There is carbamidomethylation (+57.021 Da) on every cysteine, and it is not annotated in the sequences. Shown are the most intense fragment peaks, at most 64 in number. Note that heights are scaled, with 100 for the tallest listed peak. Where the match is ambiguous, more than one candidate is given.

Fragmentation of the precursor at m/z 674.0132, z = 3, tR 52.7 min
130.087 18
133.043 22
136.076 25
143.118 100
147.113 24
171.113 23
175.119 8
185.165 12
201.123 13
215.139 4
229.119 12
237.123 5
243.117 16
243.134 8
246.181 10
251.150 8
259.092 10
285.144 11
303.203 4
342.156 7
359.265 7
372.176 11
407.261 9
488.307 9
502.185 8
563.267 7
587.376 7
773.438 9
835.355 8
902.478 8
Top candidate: AVCGFHLGYLEGEVELVK (90%)
Monoisotopic mass: 2019.0135 Da; Share of listed intensity explained: 76%; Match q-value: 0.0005; Protein's organism: Equus caballus; Order not fixed by the main ion series: A1-V2, C3-L10, G12-E13
Fragment matches: y1-NH3 130.087 | imm. C(cam) 133.043 | imm. Y 136.076 | a2 143.118 | y1 147.113 | b2 171.113 | internal EV-CO 201.123 | internal LE-CO 215.139 | internal EV 229.119 | internal LE 243.134 | y2 246.181 | internal HL 251.150 | internal GFH 342.156 | y3 359.265 | y4 488.307 | internal CGFH 502.185 | y5 587.376 | y7 773.438 | y8 902.478

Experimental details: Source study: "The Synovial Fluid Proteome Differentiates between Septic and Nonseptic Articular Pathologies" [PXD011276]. Sample origin: Equus caballus. The sample: material: synovial fluid; health: healthy; collection: post mortem, abattoir; extract: ProteoMiner low-abundance protein enrichment, on-bead tryptic digest. The digesting enzyme was trypsin. MS used: Q Exactive.